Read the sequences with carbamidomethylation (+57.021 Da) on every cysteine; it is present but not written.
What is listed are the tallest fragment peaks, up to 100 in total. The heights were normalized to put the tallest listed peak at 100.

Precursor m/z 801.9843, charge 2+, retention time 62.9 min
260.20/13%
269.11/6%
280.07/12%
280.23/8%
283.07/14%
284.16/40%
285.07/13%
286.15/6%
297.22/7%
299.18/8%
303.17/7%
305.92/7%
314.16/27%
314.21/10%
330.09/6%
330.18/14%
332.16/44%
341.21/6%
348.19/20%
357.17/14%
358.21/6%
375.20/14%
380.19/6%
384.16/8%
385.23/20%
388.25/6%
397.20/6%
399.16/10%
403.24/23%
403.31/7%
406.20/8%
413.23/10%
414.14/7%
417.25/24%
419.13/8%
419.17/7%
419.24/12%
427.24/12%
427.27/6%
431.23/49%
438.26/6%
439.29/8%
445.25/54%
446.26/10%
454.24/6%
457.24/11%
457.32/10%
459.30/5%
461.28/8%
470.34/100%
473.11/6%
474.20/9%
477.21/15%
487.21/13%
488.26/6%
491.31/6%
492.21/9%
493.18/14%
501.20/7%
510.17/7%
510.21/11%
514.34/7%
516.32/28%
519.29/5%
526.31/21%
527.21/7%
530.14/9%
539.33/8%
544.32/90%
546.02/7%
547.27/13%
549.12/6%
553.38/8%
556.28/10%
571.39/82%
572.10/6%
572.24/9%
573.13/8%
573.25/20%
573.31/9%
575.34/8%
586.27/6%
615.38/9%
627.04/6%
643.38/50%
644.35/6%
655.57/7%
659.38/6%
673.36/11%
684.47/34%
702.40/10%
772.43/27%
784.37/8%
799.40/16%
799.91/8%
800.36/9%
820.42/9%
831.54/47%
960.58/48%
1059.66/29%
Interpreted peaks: y2 +IK = 260.20, y4 +PI = 470.34, y5 +T = 571.39, y6 +I = 684.47, y7 +F = 831.54, y8 +E = 960.58, y9 +V = 1059.66, b3 +VPS = 284.16, b4 +F = 431.23, b5 +L = 544.32, b6 +V = 643.38, b7 +E = 772.43, y5-H2O = 553.38, b5-H2O = 526.31, a4 = 403.24, a5 = 516.32, int(SFL-H2O) = 330.18, int(PSF) = 332.16, int(SFL) = 348.19, int(PSFL) = 445.25, int(PSFLVE) = 673.36
Best match: VPSFLVEFITPIIK (very strong)
Mods: none
Molecular formula: C80H127N15O19
Error: +6.7 ppm
Matched intensity: 53%
Bonds covered: 9 of 13
Source protein: DNA topoisomerase 2 (LOC123401725, A0A8I6YCV4)
Position in protein: 560-573
Measured neutral mass: 1601.954 Da

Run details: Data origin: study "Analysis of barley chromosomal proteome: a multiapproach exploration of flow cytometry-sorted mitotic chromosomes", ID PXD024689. Source species: Hordeum vulgare. Recorded for this sample: strain: Morex. The digesting enzyme was trypsin. These spectra were measured on maXis.